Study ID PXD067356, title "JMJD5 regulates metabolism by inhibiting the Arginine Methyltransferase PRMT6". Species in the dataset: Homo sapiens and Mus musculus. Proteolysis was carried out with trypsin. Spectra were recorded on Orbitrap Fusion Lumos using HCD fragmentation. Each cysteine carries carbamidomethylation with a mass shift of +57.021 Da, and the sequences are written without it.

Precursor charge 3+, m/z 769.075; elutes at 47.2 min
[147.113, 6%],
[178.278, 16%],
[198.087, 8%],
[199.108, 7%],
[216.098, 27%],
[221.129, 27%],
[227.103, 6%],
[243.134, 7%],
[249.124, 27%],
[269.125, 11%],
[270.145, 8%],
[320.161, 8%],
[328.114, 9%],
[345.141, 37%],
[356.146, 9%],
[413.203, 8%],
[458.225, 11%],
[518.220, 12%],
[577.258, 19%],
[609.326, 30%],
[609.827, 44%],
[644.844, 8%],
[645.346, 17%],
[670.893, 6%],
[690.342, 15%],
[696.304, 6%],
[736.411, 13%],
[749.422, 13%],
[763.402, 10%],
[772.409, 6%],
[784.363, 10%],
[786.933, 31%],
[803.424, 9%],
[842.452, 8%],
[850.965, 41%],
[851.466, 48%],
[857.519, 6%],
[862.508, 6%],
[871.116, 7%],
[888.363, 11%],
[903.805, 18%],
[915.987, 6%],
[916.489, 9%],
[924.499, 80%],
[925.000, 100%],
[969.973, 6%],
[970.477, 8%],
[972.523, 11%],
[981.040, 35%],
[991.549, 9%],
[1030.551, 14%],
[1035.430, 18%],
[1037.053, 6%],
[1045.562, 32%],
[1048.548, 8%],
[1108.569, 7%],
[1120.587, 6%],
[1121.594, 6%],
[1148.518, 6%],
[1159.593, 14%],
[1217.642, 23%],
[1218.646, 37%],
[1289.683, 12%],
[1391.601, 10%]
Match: TNELFQTMQRAQELAQRLK, probability 99%
Chemical formula: C98H165N31O31S
Source protein: Coiled-coil domain-containing protein 66 (CCDC66, A2RUB6)
Location: 529-547
Precursor neutral mass: 2304.203 Da
Fragment matches: y1 (147.113); b2-H2O (198.087); b2 (216.098); b3-NH3 (328.114); b3 (345.141); b4 (458.225); y11++ (670.893); y12++ (736.411); parent-NH3+++ (763.402); y13++ (786.933); y14-NH3++ (842.452); y14++ (850.965); y14++ isotope (851.466); y7 (857.519); y15-NH3++ (915.987); y15-NH3++ isotope (916.489); y15++ (924.499); y15++ isotope (925.000); y16-NH3++ (972.523); y16++ (981.040); y17-NH3++ (1037.053); y17++ (1045.562)
Likely interfering peptide: RDENVCNFLEGGLLIGGSDNK (3+), giving y6 (577.258); y7 (690.342); y8 (803.424); b7 (888.363); y11 (1030.551); b8 (1035.430); b9 (1148.518); y12 (1159.593); b12 (1391.601)